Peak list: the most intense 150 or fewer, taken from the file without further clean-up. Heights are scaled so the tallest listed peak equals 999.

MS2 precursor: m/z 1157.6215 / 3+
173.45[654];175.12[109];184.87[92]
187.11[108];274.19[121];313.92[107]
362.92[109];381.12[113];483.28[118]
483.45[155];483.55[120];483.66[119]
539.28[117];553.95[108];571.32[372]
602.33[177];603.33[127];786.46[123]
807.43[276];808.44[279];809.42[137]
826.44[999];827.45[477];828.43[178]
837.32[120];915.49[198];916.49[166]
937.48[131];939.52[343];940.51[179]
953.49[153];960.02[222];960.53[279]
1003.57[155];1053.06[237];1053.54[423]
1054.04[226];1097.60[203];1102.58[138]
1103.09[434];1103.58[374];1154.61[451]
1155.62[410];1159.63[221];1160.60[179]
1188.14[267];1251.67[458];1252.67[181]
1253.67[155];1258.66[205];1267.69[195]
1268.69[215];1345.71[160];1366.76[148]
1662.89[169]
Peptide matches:
1. SLDQLLHPTFVPEALK[+58.0055]AGEVIGSALPASPGAAAGK 35%
Fragment assignments:
826.44: y10
827.45: y10 M+1
1251.67: b11
1154.61: y14
1053.54: y23-17(2+)
1155.62: y14 M+1
571.32: y7
939.52: y11
808.44: y10-18
807.43: b7
1053.06: b19(2+)
1054.04: y23-17(2+) M+1
960.02: b17(2+)
1268.69: y15 M+1
1097.60: y13
915.49: b16-18(2+)
1267.69: y15
1252.67: b11 M+1
940.51: y11 M+1
1662.89: b34(2+)
1253.67: b11 M+2
1366.76: y16
1102.58: b20(2+)
809.42: y10-17
539.28: b5-18
187.11: y2-17

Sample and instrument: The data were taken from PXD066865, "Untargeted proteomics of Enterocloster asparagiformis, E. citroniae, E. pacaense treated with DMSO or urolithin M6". Peptides were produced with trypsin as the protease. Acquisition instrument: Orbitrap Fusion.